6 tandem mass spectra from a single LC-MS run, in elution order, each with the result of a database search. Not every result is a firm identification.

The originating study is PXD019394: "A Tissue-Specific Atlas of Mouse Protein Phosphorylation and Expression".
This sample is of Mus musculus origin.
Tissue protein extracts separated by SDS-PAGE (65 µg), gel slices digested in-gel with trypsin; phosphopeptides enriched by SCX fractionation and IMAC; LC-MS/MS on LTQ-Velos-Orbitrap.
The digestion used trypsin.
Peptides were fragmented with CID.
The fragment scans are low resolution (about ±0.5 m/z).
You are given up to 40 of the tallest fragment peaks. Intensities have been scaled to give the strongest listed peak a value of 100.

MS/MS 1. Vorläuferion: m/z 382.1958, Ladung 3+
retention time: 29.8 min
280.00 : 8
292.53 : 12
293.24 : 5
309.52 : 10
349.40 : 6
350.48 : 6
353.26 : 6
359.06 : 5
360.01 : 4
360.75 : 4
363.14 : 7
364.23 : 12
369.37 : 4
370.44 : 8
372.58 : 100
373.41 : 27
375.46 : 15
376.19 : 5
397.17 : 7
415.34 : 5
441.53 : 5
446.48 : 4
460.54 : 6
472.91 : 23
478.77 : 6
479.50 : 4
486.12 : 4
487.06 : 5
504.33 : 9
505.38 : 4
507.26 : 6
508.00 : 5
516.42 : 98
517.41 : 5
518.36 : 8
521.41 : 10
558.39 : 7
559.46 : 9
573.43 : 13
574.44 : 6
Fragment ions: none
Potential peptides: no confident match

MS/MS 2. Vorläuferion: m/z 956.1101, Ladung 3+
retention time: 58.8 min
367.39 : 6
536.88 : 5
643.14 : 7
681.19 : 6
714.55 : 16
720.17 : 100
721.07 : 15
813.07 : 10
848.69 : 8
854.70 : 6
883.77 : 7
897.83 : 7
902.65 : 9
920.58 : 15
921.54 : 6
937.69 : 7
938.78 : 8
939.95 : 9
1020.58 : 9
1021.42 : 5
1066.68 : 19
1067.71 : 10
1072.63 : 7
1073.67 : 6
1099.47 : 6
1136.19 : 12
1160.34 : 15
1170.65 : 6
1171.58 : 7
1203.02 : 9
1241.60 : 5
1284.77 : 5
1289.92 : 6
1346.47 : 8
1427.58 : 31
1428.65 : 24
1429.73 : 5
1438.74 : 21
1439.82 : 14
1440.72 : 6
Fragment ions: y7 at 848.69 | y12 at 1289.92 | b9 at 920.58 | b9-H2O or y8-NH3 at 902.65 | b9 13C at 921.54
Potential peptides:
1. EMPHSPSGPESVVKDDSPAANDLEMAR (less likely)

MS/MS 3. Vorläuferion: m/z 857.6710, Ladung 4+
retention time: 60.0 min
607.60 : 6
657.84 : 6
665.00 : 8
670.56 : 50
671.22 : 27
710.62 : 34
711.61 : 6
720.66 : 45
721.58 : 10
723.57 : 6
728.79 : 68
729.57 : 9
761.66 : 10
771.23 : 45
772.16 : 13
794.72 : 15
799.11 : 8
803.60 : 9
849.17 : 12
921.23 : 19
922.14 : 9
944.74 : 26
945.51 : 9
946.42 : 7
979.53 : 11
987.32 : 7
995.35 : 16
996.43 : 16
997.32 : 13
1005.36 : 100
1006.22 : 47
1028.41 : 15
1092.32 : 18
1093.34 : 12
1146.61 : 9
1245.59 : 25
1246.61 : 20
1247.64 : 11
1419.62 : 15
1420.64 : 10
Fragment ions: y12^2 at 607.60 | y14^2 at 720.66 | y15^2 at 771.23 | y17^2 at 921.23 | y19^2 at 1005.36 | y19^3 at 670.56 | y20^2 at 1092.32 | y20^3 at 728.79 | y21^3 at 761.66 | b10 at 1146.61 | b11 at 1245.59 | b12^2 at 710.62 | b14^2 at 794.72 | b16^2 at 944.74 | b17^2 at 995.35 | b12 or b25^2 at 1419.62 | b11 13C at 1246.61
Potential peptides:
1. AFQFVETHGEVC(pam)PANWTPESPTIKPSPTASK (about even)

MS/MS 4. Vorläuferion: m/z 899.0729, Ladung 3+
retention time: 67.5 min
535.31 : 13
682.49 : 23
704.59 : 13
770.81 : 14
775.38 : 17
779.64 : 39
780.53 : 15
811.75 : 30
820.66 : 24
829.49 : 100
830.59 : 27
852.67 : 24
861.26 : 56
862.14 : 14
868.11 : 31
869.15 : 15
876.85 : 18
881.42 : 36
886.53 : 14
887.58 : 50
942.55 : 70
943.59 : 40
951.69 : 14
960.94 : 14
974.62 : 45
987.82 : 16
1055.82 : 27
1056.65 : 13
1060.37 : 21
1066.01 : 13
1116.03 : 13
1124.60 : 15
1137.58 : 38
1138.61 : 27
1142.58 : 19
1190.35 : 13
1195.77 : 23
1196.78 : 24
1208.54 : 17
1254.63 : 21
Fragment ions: y5 at 535.31 | y6 at 682.49 | y7 at 829.49 | y8 at 942.55 | y9 at 1055.82 | y10 at 1142.58 | y14^2 at 779.64 | y15^2 at 861.26 | y17^2 at 960.94 | b6 at 704.59 | b7 at 775.38 | b9 at 974.62 | b10 at 1137.58 | b11 at 1208.54 | y10-H2O at 1124.60 | y15-H2O^2 at 852.67 | b8-NH3 at 886.53 | y7 13C at 830.59 | y8 13C at 943.59 | y9 13C at 1056.65 | b10 13C at 1138.61
Potential peptides:
1. AVEFQEAQAYADDN(deam)SLLFM(ox)ETSAK (more likely than not)
2. AVEFQEAQAYADDNSLLFM(ox)ETSAK isolated at M+1 (less likely)
Either deamidation, or the instrument picked a heavier isotope.

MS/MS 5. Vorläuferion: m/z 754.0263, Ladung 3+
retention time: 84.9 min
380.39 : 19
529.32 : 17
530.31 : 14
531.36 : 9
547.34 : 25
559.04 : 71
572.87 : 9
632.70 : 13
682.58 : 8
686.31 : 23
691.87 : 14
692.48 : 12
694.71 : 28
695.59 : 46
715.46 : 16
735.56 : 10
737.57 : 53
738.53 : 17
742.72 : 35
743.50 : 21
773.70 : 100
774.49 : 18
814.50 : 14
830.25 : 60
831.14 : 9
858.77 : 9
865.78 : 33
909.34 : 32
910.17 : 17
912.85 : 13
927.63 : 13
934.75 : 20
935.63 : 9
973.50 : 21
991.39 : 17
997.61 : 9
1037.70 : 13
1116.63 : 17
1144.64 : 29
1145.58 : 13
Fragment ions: none
Potential peptides: no confident match

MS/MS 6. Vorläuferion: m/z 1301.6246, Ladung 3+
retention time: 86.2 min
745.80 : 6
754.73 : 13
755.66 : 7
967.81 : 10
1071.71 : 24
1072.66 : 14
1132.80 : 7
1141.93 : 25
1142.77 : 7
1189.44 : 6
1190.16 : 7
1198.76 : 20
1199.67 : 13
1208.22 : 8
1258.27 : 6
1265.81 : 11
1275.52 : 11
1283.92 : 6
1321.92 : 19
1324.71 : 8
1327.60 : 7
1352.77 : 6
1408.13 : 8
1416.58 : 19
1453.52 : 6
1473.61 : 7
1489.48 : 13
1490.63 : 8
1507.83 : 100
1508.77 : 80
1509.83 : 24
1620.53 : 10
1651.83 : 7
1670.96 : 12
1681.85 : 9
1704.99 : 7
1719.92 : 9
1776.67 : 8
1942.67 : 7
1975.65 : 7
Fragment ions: y13 at 1507.83 | y13^2 at 754.73 | y23^2 at 1352.77 | y25^2 at 1416.58 | y26^2 at 1473.61 | y30^2 at 1681.85 | b10 at 1071.71 | b16 at 1719.92 | b21^2 at 1141.93 | b22^2 at 1198.76 | b31^2 at 1670.96 | b10 13C at 1072.66 | y13 13C at 1508.77
Potential peptides:
1. NVILTSGC(cam)IIGAC(cam)C(cam)SLN(deam)TFEAIPENTVIYGADC(cam)LR (about even)
2. NVILTSGC(cam)IIGAC(cam)C(cam)SLNTFEAIPEN(deam)TVIYGADC(cam)LR (less likely)
Localization is not certain.